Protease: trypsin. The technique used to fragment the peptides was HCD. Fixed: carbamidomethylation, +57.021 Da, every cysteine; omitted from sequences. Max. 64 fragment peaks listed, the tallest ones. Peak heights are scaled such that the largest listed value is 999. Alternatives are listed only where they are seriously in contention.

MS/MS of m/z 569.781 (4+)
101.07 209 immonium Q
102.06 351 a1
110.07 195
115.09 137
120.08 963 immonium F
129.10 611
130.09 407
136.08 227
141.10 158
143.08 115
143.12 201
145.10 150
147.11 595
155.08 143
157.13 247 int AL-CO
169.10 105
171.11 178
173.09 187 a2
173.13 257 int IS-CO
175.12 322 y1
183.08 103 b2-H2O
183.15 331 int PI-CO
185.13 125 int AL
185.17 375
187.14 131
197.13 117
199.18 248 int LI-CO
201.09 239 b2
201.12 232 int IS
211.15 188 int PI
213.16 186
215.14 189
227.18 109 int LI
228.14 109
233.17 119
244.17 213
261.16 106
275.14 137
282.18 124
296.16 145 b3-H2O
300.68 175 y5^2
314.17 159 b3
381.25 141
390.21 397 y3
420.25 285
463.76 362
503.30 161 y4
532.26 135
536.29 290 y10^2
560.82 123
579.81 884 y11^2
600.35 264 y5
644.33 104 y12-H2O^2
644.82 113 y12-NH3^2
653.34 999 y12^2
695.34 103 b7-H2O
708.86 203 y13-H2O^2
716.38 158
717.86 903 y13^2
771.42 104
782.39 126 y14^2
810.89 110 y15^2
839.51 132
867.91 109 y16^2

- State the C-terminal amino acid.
  R, arginine.

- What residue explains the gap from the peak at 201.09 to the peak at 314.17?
  gap=113.08; residue=leucine or isoleucine (L/I); residue mass=113.08

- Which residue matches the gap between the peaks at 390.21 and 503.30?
  The interval measures 113.09 and matches leucine or isoleucine (L/I), residue mass 113.08.

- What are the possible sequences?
  * EALIDNGEEFSGRGNSPISQR, probability 0.99

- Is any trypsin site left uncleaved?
  1, located after R13.

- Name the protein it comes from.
  Cytochrome P450 2C8 (CYP2C8, P10632), residues 85 to 105.

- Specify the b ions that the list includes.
  b2 and b3.